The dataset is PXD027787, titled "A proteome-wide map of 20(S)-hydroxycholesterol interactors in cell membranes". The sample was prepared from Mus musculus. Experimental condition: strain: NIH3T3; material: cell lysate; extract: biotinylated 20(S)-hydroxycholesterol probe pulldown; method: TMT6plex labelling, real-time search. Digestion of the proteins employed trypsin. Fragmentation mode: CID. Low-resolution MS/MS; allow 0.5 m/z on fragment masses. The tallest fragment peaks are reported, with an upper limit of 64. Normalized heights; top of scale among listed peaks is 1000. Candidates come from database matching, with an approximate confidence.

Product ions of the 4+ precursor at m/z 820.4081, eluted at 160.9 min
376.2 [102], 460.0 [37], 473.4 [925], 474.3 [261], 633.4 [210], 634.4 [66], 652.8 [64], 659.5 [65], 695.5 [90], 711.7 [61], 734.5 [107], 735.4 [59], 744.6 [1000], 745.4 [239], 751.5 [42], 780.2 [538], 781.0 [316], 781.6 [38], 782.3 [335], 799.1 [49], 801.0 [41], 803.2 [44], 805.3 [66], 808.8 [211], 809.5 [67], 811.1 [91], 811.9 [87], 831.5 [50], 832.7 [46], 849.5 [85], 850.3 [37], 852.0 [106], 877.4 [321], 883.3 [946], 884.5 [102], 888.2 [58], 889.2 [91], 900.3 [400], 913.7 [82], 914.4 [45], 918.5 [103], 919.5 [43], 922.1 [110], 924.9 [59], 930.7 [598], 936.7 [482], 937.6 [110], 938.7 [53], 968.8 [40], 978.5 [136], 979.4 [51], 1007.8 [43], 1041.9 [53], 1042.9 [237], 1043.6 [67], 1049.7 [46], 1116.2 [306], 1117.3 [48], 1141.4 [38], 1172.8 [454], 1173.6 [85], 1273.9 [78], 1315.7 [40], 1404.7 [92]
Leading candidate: (tmt)-AIHM(ox)ALDC(cam)C(cam)GIAGPLEQFISDTC(cam)PK(tmt) (prob. 99%)
Elemental formula: C135[13C]8H230N34[15N]2O43S4
Calculated mass: 3277.6009 Da
Matched intensity: 42%
Cleavages seen: 12 of 24
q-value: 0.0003
Source protein: CD9 antigen (Cd9, P40240)
Species: Mus musculus
Observed mass: 3277.603 Da
Explained peaks:
| m/z | ion |
|---|---|
| 744.6 | b11++ |
| 473.4 | y2 |
| 780.2 | b12++ |
| 936.7 | y6 |
| 474.3 | y2 isotope |
| 808.8 | b13++ |
| 633.4 | y3 |
| 937.6 | y6 isotope |
| 734.5 | y4 |
| 852.0 | y13-H2O++ |
| 918.5 | y6-H2O |
| 376.2 | y1 |
| 849.5 | y5 |
| 913.7 | b15++ |
| 634.4 | y3 isotope |
| 659.5 | b9++ |
| 735.4 | y4 isotope |
| 831.5 | y5-H2O |
| 1049.7 | y7 |
| 751.5 | b5-H2O |